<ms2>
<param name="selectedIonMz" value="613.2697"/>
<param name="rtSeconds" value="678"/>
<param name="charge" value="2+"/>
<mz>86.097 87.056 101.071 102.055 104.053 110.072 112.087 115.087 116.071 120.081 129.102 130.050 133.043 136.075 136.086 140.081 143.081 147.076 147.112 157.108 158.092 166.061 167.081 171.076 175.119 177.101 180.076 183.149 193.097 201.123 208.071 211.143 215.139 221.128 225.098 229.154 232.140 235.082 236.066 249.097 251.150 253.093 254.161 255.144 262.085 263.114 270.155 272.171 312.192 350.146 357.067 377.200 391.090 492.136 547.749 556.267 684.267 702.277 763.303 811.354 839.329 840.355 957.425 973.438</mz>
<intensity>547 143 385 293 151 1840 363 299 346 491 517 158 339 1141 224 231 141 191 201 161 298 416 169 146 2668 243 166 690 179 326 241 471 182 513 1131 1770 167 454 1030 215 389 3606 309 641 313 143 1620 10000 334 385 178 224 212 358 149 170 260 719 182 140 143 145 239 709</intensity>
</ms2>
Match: DHPLTC(+57.02)DDPR 99%
Mods: carbamidomethylation on C6; Molecular formula: C49H76N16O19S; Theoretical neutral mass: 1224.5193 Da; Mass error: +4.5 ppm; Explained intensity: 66%; Backbone bonds with an ion: 6 of 9; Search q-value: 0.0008
Explained peaks: y1 = 175.119, y2 = 272.171, y6 = 763.303, y8 = 973.438, b2 = 253.093, b3 = 350.146, b7 = 839.329, y1-18 = 157.108, y1-17 = 158.092, y2-18 = 254.161, y2-17 = 255.144, b2-18 = 235.082, a2 = 225.098, int. PL-28 = 183.149, int. PL = 211.143, int. LT = 215.139, int. TC(+57.02) = 262.085, int. PLT = 312.192, int. C(+57.02)DD = 391.090, int. TC(+57.02)DD = 492.136, int. PLTC(+57.02)DD = 702.277, immonium L/I = 86.097, immonium H = 110.072, immonium R-17 = 112.087, immonium C(cam) = 133.043

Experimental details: The material is from Homo sapiens. Formulations dissolved in 50 mM TEAB, reduced with DTT, alkylated with iodoacetamide, trypsin-digested overnight; LC-MS/MS on a Q Exactive. Cleaved with trypsin. Spectra from Q Exactive, fragmentation method HCD.